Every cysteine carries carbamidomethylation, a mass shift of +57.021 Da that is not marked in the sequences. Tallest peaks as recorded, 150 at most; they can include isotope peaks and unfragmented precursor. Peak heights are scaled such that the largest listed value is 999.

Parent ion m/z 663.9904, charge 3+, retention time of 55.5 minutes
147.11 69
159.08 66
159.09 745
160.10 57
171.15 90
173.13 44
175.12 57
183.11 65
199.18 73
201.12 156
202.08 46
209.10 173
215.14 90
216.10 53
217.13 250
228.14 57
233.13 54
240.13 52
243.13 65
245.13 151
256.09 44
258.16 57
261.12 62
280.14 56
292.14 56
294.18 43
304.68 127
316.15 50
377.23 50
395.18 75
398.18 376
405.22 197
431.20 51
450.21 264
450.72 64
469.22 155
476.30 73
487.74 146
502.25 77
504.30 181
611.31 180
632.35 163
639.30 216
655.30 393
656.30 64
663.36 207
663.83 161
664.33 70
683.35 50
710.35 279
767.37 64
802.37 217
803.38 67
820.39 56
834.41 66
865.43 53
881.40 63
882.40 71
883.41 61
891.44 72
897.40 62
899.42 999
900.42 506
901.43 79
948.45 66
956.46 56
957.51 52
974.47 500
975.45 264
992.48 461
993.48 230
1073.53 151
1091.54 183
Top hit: GPHLVQSDGTVPFWAHAGN
Confidence in the match: 0.99
Mods: none
Formula: C90H128N26O26
Calculated monoisotopic mass: 1988.9493 Da
Bond coverage: 13 of 18
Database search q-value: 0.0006
From protein: Protein ERGIC-53 (LMAN1, P49257)
Species: Homo sapiens
Termini: one end was not made by the enzyme
Order taken from the database: G1-H3, S7-D8, A17-N19
Fragment matches:
159.08: internal GT
159.09: imm(W)
160.10: imm(W) iso1
173.13: internal TV-CO
183.11: internal TV-H2O
201.12: internal TV
209.10: internal AH
216.10: internal QS
217.13: internal PF-CO
228.14: internal VQ
245.13: internal PF
261.12: y3
280.14: internal AHA
292.14: b3
377.23: a4
395.18: internal WAH
398.18: y4
405.22: b4
450.21: y8^2
450.72: y8^2 iso1
469.22: y5
476.30: a5
487.74: b10-H2O^2
502.25: internal PFWA
504.30: b5
632.35: b6
639.30: internal PFWAH
655.30: y6
656.30: y6 iso1
710.35: internal PFWAHA
802.37: y7
803.38: y7 iso1
834.41: b8
865.43: b16^2
882.40: y8-NH3
891.44: b9
899.42: y8
900.42: y8 iso1
901.43: y8 iso2
974.47: b10-H2O
975.45: b10-NH3
992.48: b10
993.48: b10 iso1
1073.53: b11-H2O
1091.54: b11

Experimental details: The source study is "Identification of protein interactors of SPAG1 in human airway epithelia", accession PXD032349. Species: Homo sapiens. Digestion enzyme: trypsin. Peptides were fragmented with HCD and the spectra were recorded on Q Exactive HF.